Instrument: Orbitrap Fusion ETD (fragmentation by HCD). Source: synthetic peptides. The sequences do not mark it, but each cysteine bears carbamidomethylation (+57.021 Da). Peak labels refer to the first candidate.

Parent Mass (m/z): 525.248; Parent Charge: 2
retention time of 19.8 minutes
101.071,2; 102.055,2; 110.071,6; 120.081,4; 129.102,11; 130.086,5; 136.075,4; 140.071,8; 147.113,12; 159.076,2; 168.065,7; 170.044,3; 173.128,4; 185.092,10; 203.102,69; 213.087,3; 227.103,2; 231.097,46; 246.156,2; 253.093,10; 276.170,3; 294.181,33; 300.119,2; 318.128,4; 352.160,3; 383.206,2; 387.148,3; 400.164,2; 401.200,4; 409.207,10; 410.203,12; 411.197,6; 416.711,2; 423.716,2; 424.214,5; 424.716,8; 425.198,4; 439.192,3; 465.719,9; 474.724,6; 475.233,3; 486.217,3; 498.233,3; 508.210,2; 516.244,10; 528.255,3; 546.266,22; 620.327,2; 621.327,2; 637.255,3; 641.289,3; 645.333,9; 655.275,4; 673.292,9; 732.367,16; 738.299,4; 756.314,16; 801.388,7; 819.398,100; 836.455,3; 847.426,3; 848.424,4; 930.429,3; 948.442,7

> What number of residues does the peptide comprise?
The peptide has 9 residues.

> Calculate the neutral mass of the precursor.
Result 1048.481 Da; calc: (m/z − 1.00728) × 2.

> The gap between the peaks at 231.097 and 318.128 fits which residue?
The gap equals 87.031 and corresponds to serine (S), which has a residue mass of 87.032.

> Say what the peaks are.
imm E (102.055); imm H (110.071); imm F (120.081); y1-H2O (129.102); y1-NH3 (130.086); y1 (147.113); a2 (203.102); b2-H2O (213.087); b2 (231.097); internal-HD (253.093); y2-H2O (276.170); y2 (294.181); b3-H2O (300.119); b3 (318.128); internal-VHD (352.160); b4-H2O (387.148); internal-HDF (400.164); y7-H2O++ (401.200); y3 (409.207); y7++ (410.203); internal-SSVH (411.197); internal-SVHD (439.192); y8-H2O++ (465.719); y8++ (474.724); y8++ iso1 (475.233); b5-H2O (486.217); precursor-H2O++ (516.244); y4-H2O (528.255); y4 (546.266); b6 (641.289); y5 (645.333); y6 (732.367); b7-H2O (738.299); b7 (756.314); y7-H2O (801.388); y7 (819.398); y8-H2O (930.429); y8 (948.442)

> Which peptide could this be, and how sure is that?
- TESSVHDFK	secure

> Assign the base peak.
Ion: y7. m/z: 819.398. Corresponds to the last 7 residues (SSVHDFK), charge 1+.